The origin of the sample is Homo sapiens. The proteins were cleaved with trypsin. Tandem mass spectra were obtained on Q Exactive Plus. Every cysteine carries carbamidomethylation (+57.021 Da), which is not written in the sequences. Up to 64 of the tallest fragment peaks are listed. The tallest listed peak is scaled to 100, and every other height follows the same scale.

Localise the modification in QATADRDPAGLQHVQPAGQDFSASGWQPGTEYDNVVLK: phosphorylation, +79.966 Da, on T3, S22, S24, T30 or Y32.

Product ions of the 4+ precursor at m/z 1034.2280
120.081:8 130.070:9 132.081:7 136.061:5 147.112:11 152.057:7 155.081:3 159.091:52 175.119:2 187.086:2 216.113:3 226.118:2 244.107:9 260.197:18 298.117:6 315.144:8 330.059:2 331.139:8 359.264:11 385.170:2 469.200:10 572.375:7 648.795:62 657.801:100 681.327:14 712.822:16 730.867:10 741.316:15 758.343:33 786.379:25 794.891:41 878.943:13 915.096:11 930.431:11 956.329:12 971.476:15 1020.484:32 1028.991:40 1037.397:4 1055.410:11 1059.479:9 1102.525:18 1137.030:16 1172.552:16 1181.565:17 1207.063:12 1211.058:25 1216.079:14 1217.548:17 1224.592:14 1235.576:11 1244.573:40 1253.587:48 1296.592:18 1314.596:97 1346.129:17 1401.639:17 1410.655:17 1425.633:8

The assignment to Y32 agrees with y7 at 930.431 and y8 at 1059.479, while the assignment to T30 does not. Y32, not S24, is consistent with y11++ at 657.801, b25++ at 1253.587 and y11 at 1314.596. Y32 fits y11++ at 657.801, b25++ at 1253.587 and y11 at 1314.596; the alternative, S22, fails to. site: Y32 | peptide: QATADRDPAGLQHVQPAGQDFSASGWQPGTEY[+79.9663]DNVVLK.

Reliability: 99%
Assignments: 120.08 immonium F | 147.11 y1 | 155.08 internal PG | 159.09 immonium W | 216.11 internal GW-CO | 226.12 internal QP | 244.11 internal GW | 260.20 y2 | 315.14 internal WQ | 331.14 internal SGW | 359.26 y3 | 385.17 internal PGTE | 469.20 b5-H2O | 572.38 y5 | 648.80 y11-H2O++ | 657.80 y11++ | 681.33 b13++ | 712.82 y12-H2O++ | 730.87 b14++ | 741.32 b7-NH3 | 758.34 b7 | 786.38 b15-NH3++ | 794.89 b15++ | 878.94 b17++ | 930.43 y7 | 971.48 b19++ | 1020.48 b20-NH3++ | 1028.99 b20++ | 1059.48 y8 | 1102.53 b21++ | 1137.03 b22-H2O++ | 1172.55 b23-H2O++ | 1181.57 b23++ | 1216.08 b24-H2O++ | 1217.55 y10 | 1224.59 b12 | 1244.57 b25-H2O++ | 1253.59 b25++ | 1296.59 y11-H2O | 1314.60 y11 | 1401.64 b27-H2O++ | 1410.66 b27++ | 1425.63 y12-NH3